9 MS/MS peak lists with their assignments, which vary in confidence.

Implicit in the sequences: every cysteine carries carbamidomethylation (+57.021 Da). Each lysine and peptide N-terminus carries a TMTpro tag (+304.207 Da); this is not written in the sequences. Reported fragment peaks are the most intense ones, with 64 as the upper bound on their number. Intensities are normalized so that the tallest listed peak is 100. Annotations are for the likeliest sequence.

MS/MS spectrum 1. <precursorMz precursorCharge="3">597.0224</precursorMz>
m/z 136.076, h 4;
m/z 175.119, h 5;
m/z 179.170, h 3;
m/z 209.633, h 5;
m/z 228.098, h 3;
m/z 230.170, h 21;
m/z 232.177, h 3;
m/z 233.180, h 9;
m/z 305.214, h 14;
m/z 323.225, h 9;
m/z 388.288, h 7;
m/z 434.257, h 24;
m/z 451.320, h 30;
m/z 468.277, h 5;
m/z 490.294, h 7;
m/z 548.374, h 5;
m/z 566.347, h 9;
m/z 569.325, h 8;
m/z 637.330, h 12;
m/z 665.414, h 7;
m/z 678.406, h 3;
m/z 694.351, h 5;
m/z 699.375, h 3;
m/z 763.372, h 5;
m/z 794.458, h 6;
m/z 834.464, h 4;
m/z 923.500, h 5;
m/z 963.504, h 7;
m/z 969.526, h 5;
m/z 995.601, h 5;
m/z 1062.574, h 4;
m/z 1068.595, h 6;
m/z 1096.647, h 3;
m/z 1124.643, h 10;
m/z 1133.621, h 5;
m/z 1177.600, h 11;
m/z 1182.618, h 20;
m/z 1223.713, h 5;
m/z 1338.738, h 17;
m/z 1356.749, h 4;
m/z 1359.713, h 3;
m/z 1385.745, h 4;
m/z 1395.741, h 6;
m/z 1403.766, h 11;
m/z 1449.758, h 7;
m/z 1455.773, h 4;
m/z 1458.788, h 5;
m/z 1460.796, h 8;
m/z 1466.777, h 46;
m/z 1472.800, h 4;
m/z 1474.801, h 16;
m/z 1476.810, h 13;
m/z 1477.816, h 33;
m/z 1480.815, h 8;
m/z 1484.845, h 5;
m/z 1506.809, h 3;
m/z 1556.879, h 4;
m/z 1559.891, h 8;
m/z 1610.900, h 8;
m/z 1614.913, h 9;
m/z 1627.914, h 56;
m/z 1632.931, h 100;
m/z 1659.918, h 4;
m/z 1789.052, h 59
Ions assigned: tag ion 305.21 | b(1) 434.26 | y(1) 451.32 | y(2) 566.35 | y(3) 665.41 | y(6)++ 678.41 | y(4) 794.46 | y(5) 923.50 | b(3) 995.60 | a(4) 1096.65 | b(4) 1124.64 | b(5) 1223.71 | b(6) 1338.74 | prec 1789.05
Peptide: EKEEVDK - 95%
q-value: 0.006
Protein's organism: Python bivittatus
Precursor neutral mass: 1788.045 Da

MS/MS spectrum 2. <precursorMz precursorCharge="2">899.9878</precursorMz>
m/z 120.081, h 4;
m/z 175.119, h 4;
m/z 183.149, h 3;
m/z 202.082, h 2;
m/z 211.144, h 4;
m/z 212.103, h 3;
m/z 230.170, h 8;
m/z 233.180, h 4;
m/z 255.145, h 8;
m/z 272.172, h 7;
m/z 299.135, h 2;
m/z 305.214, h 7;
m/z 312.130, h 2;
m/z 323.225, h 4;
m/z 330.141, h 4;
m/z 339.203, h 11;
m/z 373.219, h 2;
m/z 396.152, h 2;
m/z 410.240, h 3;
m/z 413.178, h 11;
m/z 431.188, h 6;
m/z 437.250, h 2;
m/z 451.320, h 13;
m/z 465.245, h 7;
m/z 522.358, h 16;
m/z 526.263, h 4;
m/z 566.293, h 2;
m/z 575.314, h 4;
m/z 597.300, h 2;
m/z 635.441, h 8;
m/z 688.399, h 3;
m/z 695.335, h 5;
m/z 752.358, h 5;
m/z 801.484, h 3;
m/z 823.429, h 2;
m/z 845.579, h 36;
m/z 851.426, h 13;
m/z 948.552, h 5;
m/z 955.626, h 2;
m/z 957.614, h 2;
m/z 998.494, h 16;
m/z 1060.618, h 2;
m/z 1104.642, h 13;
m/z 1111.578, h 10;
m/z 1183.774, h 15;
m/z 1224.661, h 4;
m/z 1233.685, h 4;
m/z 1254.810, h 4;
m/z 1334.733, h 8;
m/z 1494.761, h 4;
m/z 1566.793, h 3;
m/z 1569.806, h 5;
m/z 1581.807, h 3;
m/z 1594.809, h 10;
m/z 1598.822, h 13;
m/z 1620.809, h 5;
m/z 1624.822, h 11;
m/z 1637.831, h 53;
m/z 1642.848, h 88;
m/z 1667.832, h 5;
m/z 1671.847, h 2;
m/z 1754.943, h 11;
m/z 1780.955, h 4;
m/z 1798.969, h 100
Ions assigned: nothing assigned
Peptide: unassigned
Precursor neutral mass: 1797.961 Da

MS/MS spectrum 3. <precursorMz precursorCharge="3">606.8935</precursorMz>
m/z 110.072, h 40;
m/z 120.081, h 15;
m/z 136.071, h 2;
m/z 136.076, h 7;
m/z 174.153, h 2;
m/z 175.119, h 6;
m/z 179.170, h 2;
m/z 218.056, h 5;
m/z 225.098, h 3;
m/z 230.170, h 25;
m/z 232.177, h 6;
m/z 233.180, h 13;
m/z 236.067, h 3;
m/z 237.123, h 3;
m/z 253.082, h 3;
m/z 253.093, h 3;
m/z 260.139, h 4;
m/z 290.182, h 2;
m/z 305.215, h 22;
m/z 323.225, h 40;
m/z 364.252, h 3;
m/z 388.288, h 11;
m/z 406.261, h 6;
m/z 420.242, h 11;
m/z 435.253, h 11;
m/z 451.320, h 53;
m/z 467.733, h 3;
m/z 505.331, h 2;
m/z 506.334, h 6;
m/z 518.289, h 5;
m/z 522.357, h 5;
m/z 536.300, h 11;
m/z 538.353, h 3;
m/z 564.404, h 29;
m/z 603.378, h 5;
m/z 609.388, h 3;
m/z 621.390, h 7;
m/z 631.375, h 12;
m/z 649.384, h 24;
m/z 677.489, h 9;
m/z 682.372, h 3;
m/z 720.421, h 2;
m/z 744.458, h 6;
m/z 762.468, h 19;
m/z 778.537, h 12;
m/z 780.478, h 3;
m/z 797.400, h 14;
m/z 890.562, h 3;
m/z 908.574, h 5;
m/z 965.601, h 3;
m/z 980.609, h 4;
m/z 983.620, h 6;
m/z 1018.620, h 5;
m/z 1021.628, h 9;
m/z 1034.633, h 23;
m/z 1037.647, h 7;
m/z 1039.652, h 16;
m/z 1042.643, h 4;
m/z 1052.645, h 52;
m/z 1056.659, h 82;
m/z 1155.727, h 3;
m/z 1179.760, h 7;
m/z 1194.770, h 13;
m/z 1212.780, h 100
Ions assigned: nothing assigned
Peptide: none found
Precursor neutral mass: 1817.659 Da

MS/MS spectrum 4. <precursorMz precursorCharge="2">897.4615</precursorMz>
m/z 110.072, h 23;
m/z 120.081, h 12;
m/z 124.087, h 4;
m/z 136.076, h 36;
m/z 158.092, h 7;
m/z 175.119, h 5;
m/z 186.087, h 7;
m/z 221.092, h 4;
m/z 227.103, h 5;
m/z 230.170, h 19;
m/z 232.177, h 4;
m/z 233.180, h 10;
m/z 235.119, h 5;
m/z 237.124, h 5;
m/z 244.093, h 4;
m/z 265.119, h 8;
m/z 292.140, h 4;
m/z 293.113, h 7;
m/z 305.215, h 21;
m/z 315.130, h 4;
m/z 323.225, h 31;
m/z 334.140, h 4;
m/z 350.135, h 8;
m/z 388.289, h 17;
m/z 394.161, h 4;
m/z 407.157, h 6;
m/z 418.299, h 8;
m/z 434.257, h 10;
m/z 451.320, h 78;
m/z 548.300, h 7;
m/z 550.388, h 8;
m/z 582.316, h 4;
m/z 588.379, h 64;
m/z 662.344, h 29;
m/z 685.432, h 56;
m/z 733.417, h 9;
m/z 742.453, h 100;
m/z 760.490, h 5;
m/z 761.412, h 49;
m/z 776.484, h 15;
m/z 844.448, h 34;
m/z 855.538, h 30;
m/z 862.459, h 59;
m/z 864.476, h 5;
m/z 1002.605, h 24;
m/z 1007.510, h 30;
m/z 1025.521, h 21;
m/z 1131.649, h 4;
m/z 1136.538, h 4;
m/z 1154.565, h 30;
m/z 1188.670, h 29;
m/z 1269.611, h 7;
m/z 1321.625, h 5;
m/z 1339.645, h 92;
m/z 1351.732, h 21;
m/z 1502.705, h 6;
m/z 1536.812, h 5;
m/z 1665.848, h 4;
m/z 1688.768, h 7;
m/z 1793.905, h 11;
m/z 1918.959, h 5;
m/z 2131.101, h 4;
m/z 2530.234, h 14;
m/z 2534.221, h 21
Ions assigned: nothing assigned
Peptide: unassigned
Precursor neutral mass: 1792.908 Da

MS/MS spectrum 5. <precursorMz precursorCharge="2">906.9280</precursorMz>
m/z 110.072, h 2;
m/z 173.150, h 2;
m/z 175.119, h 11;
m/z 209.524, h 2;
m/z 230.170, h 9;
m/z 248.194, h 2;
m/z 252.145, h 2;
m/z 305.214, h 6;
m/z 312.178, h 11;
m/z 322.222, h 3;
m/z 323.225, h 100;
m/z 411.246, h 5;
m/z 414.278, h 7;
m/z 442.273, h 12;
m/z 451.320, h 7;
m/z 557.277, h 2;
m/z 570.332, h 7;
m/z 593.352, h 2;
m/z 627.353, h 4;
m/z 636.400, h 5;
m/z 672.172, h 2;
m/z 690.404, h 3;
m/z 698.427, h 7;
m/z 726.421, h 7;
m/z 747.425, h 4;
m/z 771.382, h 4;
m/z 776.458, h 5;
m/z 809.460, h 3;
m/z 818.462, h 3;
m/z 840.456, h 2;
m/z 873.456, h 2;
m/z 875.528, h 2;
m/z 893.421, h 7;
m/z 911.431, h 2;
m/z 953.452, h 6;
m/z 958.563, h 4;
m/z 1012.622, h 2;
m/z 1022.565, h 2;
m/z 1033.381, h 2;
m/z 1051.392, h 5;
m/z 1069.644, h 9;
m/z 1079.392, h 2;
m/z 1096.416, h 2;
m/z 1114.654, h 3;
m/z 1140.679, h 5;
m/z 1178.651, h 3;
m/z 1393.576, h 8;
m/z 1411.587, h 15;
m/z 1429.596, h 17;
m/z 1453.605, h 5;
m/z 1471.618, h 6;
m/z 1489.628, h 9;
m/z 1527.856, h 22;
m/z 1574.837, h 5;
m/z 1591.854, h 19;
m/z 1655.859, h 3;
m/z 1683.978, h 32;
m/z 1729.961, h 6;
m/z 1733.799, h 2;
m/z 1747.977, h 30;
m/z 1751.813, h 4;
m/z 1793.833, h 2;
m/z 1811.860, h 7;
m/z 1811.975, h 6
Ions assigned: nothing assigned
Peptide: no confident match
Precursor neutral mass: 1811.841 Da

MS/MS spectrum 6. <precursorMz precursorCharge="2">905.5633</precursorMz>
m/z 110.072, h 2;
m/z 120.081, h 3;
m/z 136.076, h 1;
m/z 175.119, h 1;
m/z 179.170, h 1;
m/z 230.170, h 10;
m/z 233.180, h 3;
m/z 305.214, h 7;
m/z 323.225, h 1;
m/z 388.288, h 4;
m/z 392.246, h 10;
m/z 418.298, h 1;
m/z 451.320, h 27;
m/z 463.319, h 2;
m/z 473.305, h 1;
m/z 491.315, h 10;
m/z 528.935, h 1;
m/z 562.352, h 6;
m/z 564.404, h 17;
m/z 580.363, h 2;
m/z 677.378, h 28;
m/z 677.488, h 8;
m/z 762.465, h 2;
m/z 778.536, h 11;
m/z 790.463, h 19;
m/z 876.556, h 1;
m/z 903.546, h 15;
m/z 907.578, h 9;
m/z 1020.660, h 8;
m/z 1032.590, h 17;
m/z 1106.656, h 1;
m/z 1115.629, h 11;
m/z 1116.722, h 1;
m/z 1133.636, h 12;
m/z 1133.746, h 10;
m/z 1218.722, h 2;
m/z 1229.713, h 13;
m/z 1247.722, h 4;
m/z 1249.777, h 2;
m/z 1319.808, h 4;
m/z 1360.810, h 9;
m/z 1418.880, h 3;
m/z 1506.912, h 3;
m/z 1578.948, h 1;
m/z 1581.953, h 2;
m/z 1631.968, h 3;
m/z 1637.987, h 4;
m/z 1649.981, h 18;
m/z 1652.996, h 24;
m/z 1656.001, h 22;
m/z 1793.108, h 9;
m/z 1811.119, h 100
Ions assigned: tag ion 305.21 | b(1) 418.30 | y(1) 451.32 | y(2) 564.40 | y(3) 677.49 | y(4) 778.54 | b(6) 1032.59 | b(7)-H2O 1115.63 | b(7) 1133.64
Peptide: IMQRAQTLLK - 90%
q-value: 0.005
Protein's organism: Python bivittatus
Precursor neutral mass: 1809.112 Da

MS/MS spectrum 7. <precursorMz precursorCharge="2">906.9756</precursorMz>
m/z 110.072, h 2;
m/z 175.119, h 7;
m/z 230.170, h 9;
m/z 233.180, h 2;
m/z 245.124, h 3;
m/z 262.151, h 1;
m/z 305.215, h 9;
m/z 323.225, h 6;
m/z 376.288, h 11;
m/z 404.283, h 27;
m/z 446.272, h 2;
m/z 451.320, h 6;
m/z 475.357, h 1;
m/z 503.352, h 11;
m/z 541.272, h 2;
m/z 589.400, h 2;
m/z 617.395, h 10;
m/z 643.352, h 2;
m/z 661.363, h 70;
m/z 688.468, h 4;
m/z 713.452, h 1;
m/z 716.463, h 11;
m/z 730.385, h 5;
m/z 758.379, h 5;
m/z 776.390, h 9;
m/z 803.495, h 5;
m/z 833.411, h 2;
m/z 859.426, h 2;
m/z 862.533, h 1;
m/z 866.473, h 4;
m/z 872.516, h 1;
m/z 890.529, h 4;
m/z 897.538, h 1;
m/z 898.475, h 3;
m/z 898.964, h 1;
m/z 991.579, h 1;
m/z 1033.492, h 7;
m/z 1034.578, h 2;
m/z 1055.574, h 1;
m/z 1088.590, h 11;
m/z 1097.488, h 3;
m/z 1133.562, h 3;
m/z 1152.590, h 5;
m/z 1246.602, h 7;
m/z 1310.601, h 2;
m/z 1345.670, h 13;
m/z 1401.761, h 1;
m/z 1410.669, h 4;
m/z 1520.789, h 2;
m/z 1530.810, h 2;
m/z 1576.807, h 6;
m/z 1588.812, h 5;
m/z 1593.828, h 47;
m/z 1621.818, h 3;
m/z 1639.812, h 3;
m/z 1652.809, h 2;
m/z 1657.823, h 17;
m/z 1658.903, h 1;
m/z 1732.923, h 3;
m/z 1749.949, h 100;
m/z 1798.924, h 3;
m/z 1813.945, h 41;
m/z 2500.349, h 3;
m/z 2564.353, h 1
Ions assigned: nothing assigned
Peptide: unassigned
Precursor neutral mass: 1811.937 Da

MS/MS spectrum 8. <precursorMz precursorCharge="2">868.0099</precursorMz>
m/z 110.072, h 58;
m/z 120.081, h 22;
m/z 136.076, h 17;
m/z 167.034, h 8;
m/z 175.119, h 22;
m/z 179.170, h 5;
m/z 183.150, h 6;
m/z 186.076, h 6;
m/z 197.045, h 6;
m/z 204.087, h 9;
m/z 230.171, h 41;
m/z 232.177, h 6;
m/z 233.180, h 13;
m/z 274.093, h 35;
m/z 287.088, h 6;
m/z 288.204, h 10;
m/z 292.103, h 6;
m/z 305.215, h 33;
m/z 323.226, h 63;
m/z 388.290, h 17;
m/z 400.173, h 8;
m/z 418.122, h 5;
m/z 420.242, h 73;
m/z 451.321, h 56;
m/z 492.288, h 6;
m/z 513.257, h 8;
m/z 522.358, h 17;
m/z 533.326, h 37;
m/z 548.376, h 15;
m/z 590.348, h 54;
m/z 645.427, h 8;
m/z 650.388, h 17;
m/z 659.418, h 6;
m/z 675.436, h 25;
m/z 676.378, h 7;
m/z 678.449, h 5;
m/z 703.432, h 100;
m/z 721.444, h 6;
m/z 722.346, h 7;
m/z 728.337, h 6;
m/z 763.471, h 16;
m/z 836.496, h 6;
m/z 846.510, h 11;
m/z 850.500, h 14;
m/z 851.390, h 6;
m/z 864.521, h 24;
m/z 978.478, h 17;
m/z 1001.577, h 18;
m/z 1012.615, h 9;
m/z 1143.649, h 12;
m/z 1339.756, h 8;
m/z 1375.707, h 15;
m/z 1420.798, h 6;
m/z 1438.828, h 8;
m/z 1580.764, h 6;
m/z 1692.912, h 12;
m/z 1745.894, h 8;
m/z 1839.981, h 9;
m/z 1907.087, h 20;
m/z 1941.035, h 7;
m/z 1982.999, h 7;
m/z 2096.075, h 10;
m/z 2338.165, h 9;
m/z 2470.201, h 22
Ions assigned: nothing assigned
Peptide: not identified
Precursor neutral mass: 1734.005 Da

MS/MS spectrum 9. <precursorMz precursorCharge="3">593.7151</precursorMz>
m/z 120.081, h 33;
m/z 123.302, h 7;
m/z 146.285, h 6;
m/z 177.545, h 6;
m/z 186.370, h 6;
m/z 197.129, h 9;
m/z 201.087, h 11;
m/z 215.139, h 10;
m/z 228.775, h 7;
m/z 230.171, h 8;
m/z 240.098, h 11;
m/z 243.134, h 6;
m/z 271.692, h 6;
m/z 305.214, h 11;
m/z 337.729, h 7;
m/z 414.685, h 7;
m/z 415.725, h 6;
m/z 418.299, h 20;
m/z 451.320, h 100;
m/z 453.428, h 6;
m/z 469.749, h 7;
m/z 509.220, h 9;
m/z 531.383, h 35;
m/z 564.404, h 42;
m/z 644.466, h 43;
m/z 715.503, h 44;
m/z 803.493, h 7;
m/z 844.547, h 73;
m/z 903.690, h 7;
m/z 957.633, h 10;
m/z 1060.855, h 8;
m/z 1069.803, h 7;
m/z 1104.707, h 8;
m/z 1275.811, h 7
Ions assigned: nothing assigned
Peptide: unidentified
Precursor neutral mass: 1778.123 Da

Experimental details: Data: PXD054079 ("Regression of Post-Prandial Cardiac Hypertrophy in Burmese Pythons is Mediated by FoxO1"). The sample originates from Python bivittatus. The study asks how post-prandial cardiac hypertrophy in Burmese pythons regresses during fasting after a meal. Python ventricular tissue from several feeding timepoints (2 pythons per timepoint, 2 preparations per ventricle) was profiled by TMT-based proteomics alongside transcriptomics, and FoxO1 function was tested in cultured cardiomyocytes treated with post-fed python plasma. Peptides were generated by digestion with trypsin. These spectra were measured on Q Exactive HF-X. Fragment peaks have been charge-reduced to 1+ wherever their charge could be determined.